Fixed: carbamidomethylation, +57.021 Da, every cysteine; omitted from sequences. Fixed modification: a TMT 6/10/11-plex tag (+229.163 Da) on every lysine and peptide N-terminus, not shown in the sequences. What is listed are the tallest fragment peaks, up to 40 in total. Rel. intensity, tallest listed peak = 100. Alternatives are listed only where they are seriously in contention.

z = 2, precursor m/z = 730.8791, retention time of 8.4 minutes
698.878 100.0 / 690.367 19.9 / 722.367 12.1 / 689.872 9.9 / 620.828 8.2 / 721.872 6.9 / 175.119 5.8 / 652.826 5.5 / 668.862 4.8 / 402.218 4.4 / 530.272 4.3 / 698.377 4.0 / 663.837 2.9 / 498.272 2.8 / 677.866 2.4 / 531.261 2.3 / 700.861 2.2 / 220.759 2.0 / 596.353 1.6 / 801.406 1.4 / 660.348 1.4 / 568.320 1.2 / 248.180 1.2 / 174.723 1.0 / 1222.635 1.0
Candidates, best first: {"GDENRPM[Oxidation]LQR": "90%"}
Mods: oxidation on M7; Molecular formula: C56[13C]4H102N19[15N]O20S; Bonds covered: 4 of 9; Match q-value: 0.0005; From protein: Threonine--tRNA ligase (thrS, A0ABX6NJM7); Location: 206-215; Organism: Oceanidesulfovibrio marinus; Residues the ladder does not order: G1-D2, N4-R5, P6-Q9
Interpreted peaks:
- y_1, 175.119
- b_2, 402.218
- y_8-64^2+, 498.272
- y_8^2+, 530.272
- b_3, 531.261
- y_5-64, 596.353
- y_5, 660.348
- precursor-64^2+, 698.878
- precursor-18^2+, 721.872
- precursor-17^2+, 722.367
- b_5, 801.406
- b_9-64, 1222.635

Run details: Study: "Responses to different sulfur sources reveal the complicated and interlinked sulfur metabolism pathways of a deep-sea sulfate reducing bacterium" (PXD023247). Derived from Oceanidesulfovibrio marinus. Experimental condition: run type: fraction series; strain: CS1; material: cells. The proteins had been digested by trypsin. The instrument in this experiment was Q Exactive Plus; ions were fragmented by HCD.